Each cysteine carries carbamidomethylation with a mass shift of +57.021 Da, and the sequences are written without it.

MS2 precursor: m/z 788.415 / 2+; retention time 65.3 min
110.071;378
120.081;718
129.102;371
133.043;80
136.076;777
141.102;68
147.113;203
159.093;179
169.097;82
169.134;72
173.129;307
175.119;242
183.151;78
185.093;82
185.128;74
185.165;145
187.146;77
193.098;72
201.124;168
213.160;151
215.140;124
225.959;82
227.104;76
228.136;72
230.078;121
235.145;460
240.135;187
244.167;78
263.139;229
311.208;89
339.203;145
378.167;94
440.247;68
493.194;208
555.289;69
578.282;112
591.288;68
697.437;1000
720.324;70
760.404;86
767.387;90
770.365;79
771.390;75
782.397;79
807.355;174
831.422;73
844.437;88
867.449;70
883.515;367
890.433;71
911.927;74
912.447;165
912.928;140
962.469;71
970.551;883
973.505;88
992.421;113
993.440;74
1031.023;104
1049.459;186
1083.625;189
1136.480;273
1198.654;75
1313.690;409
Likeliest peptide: YVDDISWPGLGVVR
Conf.: secure
Modified residues: none
Chemical formula: C73H110N18O21
Matched intensity: 48%
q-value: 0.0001
Neutral mass: 1574.815 Da
Residues whose order the peaks leave open: Y1-V2, P8-V13
Fragment matches: 136.076 is immonium Y; 159.093 is immonium W; 173.129 is int. IS-CO; 175.119 is y(1); 201.124 is int. IS; 228.136 is int. GLG; 235.145 is a(2); 263.139 is b(2); 378.167 is b(3); 493.194 is b(4); 697.437 is y(7); 883.515 is y(8); 970.551 is y(9); 1083.625 is y(10); 1198.654 is y(11); 1313.690 is y(12)

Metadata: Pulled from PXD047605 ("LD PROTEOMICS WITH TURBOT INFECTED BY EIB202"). The biological source of the sample is Scophthalmus maximus. Recorded for this sample: material: liver lipid droplets; time: 48 hours post-injection; treatment: PBS injection (control). Protease for the digest: trypsin. The fragmentation method was HCD, and the measurements were made on Q Exactive HF.